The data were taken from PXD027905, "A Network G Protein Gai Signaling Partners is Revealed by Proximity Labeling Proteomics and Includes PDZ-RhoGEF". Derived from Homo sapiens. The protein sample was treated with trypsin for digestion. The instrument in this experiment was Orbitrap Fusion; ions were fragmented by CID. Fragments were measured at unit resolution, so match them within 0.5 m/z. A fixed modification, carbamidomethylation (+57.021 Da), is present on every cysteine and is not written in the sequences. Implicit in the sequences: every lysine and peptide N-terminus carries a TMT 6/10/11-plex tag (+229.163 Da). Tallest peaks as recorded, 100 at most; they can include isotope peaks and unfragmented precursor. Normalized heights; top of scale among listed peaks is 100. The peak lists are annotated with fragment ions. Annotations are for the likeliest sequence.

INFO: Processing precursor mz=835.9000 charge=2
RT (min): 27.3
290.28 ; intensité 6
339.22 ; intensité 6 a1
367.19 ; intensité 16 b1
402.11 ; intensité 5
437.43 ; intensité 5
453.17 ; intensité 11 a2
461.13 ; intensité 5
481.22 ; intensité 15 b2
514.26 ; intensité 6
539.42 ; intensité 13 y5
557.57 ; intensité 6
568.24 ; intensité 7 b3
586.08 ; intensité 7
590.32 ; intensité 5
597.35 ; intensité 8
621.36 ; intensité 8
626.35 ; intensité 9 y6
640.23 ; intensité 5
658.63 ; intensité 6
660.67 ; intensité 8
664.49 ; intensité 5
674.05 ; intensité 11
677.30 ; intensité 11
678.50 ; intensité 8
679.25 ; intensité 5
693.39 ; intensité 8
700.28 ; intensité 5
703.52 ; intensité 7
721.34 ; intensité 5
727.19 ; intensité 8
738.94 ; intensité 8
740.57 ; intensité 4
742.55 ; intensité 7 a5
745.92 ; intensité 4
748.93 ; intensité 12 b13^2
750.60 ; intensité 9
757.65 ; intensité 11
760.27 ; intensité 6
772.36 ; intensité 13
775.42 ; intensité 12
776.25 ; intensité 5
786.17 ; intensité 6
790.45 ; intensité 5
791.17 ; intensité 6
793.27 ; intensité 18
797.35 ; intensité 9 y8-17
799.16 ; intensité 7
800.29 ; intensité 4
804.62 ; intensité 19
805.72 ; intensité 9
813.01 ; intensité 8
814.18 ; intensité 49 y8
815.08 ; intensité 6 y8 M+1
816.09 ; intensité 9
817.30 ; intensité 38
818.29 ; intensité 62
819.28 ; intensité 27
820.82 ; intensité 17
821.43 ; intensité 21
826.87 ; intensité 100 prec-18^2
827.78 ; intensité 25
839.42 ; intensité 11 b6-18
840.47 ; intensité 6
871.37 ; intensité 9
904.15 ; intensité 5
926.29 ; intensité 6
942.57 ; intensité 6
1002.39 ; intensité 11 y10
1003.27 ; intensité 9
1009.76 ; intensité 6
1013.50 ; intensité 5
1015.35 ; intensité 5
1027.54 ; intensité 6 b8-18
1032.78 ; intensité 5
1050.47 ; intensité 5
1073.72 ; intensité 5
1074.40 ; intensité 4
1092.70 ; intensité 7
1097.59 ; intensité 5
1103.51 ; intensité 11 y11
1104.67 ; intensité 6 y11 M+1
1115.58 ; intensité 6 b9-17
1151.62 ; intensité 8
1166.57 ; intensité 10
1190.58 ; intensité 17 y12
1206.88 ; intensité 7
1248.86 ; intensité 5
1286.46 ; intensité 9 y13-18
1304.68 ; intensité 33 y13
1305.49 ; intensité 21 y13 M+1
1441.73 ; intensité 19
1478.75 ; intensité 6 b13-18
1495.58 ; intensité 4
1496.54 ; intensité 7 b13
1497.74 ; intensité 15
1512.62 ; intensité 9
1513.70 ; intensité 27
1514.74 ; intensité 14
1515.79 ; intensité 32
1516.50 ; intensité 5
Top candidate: HNSTTSSTSSGGYR, probability 99%
Mods: only the fixed ones; Backbone bonds with an ion: 8 of 13; Species: Homo sapiens; Measured neutral mass: 1669.785 Da